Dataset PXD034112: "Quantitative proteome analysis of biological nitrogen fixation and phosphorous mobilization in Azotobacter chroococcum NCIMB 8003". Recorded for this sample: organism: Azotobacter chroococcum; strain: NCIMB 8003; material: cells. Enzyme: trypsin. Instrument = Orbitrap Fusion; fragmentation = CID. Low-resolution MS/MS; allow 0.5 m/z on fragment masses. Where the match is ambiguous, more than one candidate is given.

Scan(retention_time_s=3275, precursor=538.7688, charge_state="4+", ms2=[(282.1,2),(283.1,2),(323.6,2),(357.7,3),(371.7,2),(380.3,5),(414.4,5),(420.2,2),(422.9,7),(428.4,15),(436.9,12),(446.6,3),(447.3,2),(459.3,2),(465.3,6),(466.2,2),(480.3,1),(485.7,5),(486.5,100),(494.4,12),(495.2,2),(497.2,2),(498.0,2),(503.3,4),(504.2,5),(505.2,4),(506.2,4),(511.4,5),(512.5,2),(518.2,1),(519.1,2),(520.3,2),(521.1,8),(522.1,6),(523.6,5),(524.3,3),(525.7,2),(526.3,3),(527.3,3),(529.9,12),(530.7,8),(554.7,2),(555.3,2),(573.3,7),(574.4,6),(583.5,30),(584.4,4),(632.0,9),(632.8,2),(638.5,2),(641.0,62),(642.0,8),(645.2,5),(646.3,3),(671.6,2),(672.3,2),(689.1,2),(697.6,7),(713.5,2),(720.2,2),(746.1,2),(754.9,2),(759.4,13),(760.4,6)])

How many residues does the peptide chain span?
The peptide is 18 residues long.

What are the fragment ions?
641.0: y11++; 583.5: y10++; 759.4: b6; 436.9: b7++; 494.4: b8++; 632.0: y11-H2O++; 521.1: y14-H2O+++; 697.6: y12++; 760.4: b6 isotope; 645.2: b5

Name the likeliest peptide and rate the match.
C[Carbamidomethyl]HYLANIDGSEFRELTAR [secure]

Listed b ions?
b5, b6, b7 and b8.